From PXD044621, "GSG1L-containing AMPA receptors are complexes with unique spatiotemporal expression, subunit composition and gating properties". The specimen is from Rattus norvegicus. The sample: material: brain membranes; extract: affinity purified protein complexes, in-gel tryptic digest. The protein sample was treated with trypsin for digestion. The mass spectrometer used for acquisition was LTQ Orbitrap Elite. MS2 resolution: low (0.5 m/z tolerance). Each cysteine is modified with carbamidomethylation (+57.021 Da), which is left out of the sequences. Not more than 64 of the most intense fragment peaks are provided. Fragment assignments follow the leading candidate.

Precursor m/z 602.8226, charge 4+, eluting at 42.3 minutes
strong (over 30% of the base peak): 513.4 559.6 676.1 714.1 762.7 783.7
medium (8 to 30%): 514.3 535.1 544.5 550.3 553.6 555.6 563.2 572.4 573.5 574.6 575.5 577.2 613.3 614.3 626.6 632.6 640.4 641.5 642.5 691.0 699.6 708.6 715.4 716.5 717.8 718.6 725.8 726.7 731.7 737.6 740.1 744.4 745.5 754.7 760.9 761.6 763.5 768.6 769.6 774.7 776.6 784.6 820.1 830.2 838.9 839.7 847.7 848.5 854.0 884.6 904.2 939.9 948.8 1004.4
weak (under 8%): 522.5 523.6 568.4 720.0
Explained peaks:
| m/z | ion |
|---|---|
| 513.4 | y4 |
| 640.4 | y11^2 |
| 676.1 | y12^2 |
| 740.1 | y13^2 |
| 783.7 | y14^2 |
| 522.5 | y14^3 |
| 847.7 | y15^2 |
| 904.2 | y16^2 |
| 715.4 | b7 |
| 776.6 | b15^2 |
| 820.1 | b16^2 |
| 884.6 | b17^2 |
| 514.3 | y4+i |
| 716.5 | b7+i |
Plausible peptides:
  KAAMEALQSQALHATSQ(+0.98)QPLRK [toss-up]
  KAAMEALQSQALHATSQQ(+0.98)PLRK [long shot]
Observed mass: 2407.261 Da